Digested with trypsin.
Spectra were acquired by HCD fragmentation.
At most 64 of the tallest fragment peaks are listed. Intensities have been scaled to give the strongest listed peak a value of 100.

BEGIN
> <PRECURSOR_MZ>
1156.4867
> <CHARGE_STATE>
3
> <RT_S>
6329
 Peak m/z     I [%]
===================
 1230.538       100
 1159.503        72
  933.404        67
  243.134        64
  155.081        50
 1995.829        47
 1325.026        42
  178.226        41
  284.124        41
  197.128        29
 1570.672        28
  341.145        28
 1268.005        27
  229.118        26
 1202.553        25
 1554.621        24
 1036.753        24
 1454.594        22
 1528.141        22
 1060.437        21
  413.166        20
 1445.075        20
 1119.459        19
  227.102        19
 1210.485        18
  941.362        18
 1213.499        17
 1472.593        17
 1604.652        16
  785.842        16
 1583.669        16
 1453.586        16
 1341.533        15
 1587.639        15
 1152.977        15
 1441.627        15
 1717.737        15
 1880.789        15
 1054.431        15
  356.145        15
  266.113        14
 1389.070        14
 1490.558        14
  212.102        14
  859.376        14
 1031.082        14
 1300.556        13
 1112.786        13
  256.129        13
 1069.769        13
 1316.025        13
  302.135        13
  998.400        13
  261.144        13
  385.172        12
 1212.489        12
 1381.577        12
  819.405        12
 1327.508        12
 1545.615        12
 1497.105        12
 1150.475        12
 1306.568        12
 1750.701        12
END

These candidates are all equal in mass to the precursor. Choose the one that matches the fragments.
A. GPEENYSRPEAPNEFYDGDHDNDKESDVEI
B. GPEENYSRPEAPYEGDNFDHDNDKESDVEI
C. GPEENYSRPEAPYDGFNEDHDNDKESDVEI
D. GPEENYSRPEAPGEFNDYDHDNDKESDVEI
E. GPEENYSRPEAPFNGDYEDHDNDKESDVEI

Candidate A, GPEENYSRPEAPNEFYDGDHDNDKESDVEI. Looking at matched b and y ions, we get 28 for A, 19 for B, 19 for C, 19 for D and 19 for E.

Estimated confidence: high
Identified fragments: 261.144: y2, 819.405: y7, 1300.556: y11, 1472.593: y13, 1587.639: y14, 1750.701: y15, 1119.459: y19²⁺, 1528.141: y26²⁺, 155.081: b2, 284.124: b3, 413.166: b4, 933.404: b8, 1159.503: b10, 1230.538: b11, 1441.627: b13, 1570.672: b14, 785.842: b14²⁺, 1717.737: b15, 859.376: b15²⁺, 1880.789: b16, 1995.829: b17, 1152.977: b20²⁺, 1210.485: b21²⁺, 1325.026: b23²⁺, 1389.070: b24²⁺, 1453.586: b25²⁺, 1497.105: b26²⁺, 1554.621: b27²⁺, 243.134: y2-H2O, 1454.594: y13-H2O, 1583.669: y27-H2O²⁺, 266.113: b3-H2O, 1213.499: b11-NH3, 1316.025: b23-H2O²⁺, 1445.075: b25-NH3²⁺, 1545.615: b27-H2O²⁺, 256.129: a3, 385.172: a4, 1150.475: parent-H2O³⁺, 212.102: int. PN, 227.102: int. PE, 229.118: int. VE, 302.135: int. SDV, 341.145: int. PNE, 356.145: int. PEE